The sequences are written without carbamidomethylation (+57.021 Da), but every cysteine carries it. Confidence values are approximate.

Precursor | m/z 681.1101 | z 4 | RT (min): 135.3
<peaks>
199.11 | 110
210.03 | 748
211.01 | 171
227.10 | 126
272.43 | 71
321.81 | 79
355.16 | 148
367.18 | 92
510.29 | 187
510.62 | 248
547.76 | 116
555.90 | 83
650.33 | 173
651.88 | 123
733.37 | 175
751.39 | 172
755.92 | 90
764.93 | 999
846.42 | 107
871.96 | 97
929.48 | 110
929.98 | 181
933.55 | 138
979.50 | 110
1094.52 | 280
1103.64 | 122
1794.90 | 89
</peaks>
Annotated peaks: y7 933.55, y9 1103.64, y11²⁺ 651.88, y13²⁺ 764.93, y13³⁺ 510.29, y15²⁺ 871.96, y16²⁺ 929.48, b7 650.33, b8 751.39, b10 979.50, b11 1094.52, b11²⁺ 547.76, y13-H2O²⁺ 755.92, b8-H2O 733.37, b8-H2O²⁺ 367.18, internal PE-CO 199.11, internal PE 227.10, internal PEQ 355.16, y13³⁺ iso1 510.62, y16²⁺ iso1 929.98
Hits:
1. SPSHGALTLDDVPEQAAVELFRQLK - highly likely
PTMs: none
Matched intensity: 74%
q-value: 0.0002
Order not fixed by the main ion series: S1-L7, P13-E14, Q15-A16, A17-V18, E19-K25

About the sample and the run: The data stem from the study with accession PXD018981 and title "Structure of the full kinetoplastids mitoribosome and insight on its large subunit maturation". The study's record names Leishmania tarentolae and Trypanosoma cruzi cruzi. Enzyme: trypsin. Instrument | Q Exactive.